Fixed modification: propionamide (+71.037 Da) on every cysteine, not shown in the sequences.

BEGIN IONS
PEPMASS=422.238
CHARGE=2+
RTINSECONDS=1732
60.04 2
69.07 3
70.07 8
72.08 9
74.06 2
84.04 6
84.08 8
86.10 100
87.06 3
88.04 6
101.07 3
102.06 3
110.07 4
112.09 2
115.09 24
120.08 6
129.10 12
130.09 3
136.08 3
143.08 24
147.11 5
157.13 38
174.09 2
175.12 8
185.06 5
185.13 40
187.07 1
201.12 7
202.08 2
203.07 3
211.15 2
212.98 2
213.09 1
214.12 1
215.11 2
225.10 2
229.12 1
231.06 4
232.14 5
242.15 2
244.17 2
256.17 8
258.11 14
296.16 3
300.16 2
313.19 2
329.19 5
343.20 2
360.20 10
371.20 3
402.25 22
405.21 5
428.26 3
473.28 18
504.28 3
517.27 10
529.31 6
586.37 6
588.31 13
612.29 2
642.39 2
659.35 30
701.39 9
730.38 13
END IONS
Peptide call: AADIIQGR (99%)
Formula: C35H62N12O12; Monoisotopic mass: 842.4610 Da; Cleavages seen: 6 of 7; From protein: Choline dehydrogenase (CHDH, E1BES2); Residues: 595-602; Species: Bos taurus
Identified fragments: 175.12 is y_1, 232.14 is y_2, 360.20 is y_3, 473.28 is y_4, 586.37 is y_5, 701.39 is y_6, 143.08 is b_2, 258.11 is b_3, 371.20 is b_4, 215.11 is y_2-NH3, 115.09 is a_2, 343.20 is a_4, 300.16 is internal ADI, 84.04 is immonium Q-NH3, 86.10 is immonium L/I, 88.04 is immonium D, 101.07 is immonium Q, 112.09 is immonium R-NH3

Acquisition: The sample was taken from Bos taurus. Experimental condition: strain: German Holstein; material: kidney cortex and medulla; medium: total mixed ration, 15% crude protein. Digest: trypsin. Note that the instrument was Q Exactive HF.